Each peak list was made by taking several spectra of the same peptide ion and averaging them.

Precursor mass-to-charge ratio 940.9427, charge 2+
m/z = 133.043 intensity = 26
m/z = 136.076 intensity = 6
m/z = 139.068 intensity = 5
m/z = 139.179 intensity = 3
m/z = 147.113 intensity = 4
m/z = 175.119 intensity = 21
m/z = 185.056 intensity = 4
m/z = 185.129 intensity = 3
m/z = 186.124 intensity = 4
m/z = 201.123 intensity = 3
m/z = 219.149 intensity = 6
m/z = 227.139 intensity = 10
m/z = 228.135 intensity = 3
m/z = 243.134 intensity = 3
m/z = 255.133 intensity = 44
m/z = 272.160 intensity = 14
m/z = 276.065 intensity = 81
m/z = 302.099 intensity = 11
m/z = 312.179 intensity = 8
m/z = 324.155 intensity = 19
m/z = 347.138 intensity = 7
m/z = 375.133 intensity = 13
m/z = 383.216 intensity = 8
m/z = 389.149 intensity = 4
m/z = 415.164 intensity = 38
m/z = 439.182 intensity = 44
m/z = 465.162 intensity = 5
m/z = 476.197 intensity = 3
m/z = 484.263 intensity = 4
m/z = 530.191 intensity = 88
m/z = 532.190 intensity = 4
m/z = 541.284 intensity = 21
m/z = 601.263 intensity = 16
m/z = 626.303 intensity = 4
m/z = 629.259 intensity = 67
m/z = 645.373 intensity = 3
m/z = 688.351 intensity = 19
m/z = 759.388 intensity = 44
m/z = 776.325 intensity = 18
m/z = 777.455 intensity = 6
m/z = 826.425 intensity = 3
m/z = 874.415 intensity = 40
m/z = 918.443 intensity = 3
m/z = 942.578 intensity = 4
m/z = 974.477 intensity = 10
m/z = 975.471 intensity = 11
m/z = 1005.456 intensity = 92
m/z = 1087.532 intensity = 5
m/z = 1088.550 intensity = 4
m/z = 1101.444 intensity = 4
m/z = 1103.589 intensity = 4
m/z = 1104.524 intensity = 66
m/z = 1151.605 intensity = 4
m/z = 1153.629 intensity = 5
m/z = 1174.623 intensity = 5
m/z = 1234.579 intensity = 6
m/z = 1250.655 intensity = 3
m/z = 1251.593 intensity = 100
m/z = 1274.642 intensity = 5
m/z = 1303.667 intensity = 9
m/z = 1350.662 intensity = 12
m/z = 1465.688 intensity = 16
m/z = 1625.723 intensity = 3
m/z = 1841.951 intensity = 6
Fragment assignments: 175.119 [y1], 312.179 [y2], 383.216 [y3], 484.263 [y4], 541.284 [y5], 688.351 [y6], 759.388 [y7], 874.415 [y8], 1005.456 [y9], 1104.524 [y10], 1251.593 [y11], 626.303 [y11²⁺], 1350.662 [y12], 1465.688 [y13], 1625.723 [y14], 185.129 [AL internal], 276.065 [C(cam)D internal], 375.133 [C(cam)DV internal], 389.149 [LC(cam)D internal], 133.043 [imm(C(cam))]
Ranked matches:
1. AALC(cam)DVFVMDAFGTAHR (prob. 0.99)
Formula: C82H125N23O24S2; Monoisotopic mass: 1879.8709 Da; Explained intensity: 53%; Backbone bonds with an ion: 14 of 16; Organism: Escherichia coli

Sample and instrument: Sample origin: Escherichia coli. For these spectra the fragmentation method was HCD.